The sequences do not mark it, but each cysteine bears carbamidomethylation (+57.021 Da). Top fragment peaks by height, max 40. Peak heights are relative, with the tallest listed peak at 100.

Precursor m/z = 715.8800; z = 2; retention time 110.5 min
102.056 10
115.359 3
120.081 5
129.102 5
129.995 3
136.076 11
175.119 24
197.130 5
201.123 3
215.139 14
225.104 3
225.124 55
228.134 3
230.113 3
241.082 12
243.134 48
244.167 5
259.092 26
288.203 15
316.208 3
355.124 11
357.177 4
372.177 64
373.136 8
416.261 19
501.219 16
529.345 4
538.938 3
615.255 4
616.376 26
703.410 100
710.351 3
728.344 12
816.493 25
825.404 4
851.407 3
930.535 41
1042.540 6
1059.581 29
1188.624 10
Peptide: (+43.01)-SIQENISSLQLR
Certainty: 99%
Mods: carbamylation on the N-terminus
Chemical formula: C59H103N19O22
Theoretical neutral mass: 1429.7525 Da
Precursor error: -4.9 ppm
Bond coverage: 9 of 11
Protein's organism: Homo sapiens
Observed mass: 1429.745 Da
Stretches of unproven order: S1-Q3
Fragment annotation: 175.119 is y1, 288.203 is y2, 416.261 is y3, 529.345 is y4, 616.376 is y5, 703.410 is y6, 816.493 is y7, 930.535 is y8, 1059.581 is y9, 710.351 is b6-18, 201.123 is internal-IS, 228.134 is internal-NI, 357.177 is internal-ENI, 102.056 is E immonium

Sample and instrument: The sample under study is from Homo sapiens. Conditions of this sample: strain: UT-7; material: cultured cells; fraction: SCX fraction 1; method: Q Exactive, label-free. For digestion, trypsin was used. Fragmentation | HCD.